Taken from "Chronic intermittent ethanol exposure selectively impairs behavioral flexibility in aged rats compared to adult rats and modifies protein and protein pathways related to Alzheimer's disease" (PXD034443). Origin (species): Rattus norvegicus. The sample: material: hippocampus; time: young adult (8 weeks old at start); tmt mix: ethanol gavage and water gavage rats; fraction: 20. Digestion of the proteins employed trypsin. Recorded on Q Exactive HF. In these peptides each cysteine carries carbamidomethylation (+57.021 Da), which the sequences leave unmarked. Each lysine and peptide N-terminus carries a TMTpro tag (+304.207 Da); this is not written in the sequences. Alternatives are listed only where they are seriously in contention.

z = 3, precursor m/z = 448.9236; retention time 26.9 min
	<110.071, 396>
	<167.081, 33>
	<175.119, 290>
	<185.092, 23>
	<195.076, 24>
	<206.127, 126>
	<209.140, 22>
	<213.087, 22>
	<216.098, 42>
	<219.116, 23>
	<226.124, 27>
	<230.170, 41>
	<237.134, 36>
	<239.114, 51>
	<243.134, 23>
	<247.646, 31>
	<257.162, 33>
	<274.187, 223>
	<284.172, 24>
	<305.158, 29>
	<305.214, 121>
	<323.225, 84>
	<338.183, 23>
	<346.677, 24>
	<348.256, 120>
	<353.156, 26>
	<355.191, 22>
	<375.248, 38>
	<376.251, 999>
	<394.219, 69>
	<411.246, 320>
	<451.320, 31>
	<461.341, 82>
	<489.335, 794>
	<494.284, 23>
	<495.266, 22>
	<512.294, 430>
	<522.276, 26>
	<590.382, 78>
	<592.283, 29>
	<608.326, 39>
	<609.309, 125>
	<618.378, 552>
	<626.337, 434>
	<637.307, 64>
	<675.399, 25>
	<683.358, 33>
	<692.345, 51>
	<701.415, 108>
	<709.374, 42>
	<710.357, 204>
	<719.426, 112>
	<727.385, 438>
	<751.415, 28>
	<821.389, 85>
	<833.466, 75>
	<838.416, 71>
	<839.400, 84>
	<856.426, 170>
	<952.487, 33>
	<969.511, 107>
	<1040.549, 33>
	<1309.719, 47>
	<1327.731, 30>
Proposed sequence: ALETNTHVR [confident]
Formula: C51[13C]7H98N16[15N]2O18
Monoisotopic mass: 1343.7482 Da
Precursor mass error: +0.6 ppm
Matched intensity: 89%
Cleavages seen: 8 of 8
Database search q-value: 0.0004
Observed mass: 1343.749 Da
Assigned peaks:
	<110.071, 396> = immonium H
	<167.081, 33> = ?
	<175.119, 290> = y1
	<185.092, 23> = ?
	<195.076, 24> = ?
	<206.127, 126> = y3++
	<209.140, 22> = internal-HV-CO
	<213.087, 22> = ?
	<216.098, 42> = internal-TN
	<219.116, 23> = ?
	<226.124, 27> = ?
	<230.170, 41> = ?
	<237.134, 36> = internal-HV
	<239.114, 51> = internal-TH
	<243.134, 23> = y6+++
	<247.646, 31> = y4-H2O++
	<257.162, 33> = y2-NH3
	<274.187, 223> = y2
	<284.172, 24> = ?
	<305.158, 29> = y5-NH3++
	<305.214, 121> = cleaved tag
	<323.225, 84> = ?
	<338.183, 23> = internal-THV
	<346.677, 24> = ?
	<348.256, 120> = a1
	<353.156, 26> = internal-NTH
	<355.191, 22> = y6-H2O++
	<375.248, 38> = ?
	<376.251, 999> = b1
	<394.219, 69> = y3-NH3
	<411.246, 320> = y3
	<451.320, 31> = ?
	<461.341, 82> = a2
	<489.335, 794> = b2
	<494.284, 23> = y4-H2O
	<495.266, 22> = y4-NH3
	<512.294, 430> = y4
	<522.276, 26> = ?
	<590.382, 78> = a3
	<592.283, 29> = ?
	<608.326, 39> = y5-H2O
	<609.309, 125> = y5-NH3
	<618.378, 552> = b3
	<626.337, 434> = y5
	<637.307, 64> = ?
	<675.399, 25> = ?
	<683.358, 33> = ?
	<692.345, 51> = ?
	<701.415, 108> = b4-H2O
	<709.374, 42> = y6-H2O
	<710.357, 204> = y6-NH3
	<719.426, 112> = b4
	<727.385, 438> = y6
	<751.415, 28> = ?
	<821.389, 85> = ?
	<833.466, 75> = b5
	<838.416, 71> = y7-H2O
	<839.400, 84> = y7-NH3
	<856.426, 170> = y7
	<952.487, 33> = y8-NH3
	<969.511, 107> = y8
	<1040.549, 33> = ?
	<1309.719, 47> = ?
	<1327.731, 30> = ?